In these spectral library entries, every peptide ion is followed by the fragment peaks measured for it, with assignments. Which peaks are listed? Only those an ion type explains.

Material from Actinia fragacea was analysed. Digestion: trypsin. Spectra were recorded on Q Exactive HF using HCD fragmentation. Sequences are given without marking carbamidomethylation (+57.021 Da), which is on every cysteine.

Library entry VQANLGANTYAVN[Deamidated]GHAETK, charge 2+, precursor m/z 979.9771
186.086	19	internal AN
228.133	100	b2
413.212	20	b4
642.318	54	y6
757.344	86	y7
856.404	25	y8
971.464	24	p-17(2+)
1090.510	49	y10
1305.591	33	y12
1376.628	26	y13
1433.657	90	y14
1546.740	25	y15
Confidence: 0.98

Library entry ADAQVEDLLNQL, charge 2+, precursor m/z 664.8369
101.071	80	immonium Q
132.101	29	y1
159.076	23	a2
187.070	84	b2
200.102	80	internal AQ
201.122	55	internal VE-28
228.133	45	internal QV
229.117	51	internal VE
242.149	100	y2-18
243.108	98	internal NQ
243.133	77	y2-17
258.107	63	b3
260.159	50	y2
299.170	22	internal AQV
315.128	36	internal DAQ
340.147	41	internal EDL-18
344.143	34	internal VED
357.174	62	y3-17
358.157	35	internal EDL
368.155	36	b4-18
374.202	52	y3
386.165	91	b4
414.195	22	internal DAQV
457.229	26	internal VEDL
468.206	23	b5-17
485.232	63	b5
614.273	26	b6
729.299	33	b7
842.384	83	b8
Confidence: 0.99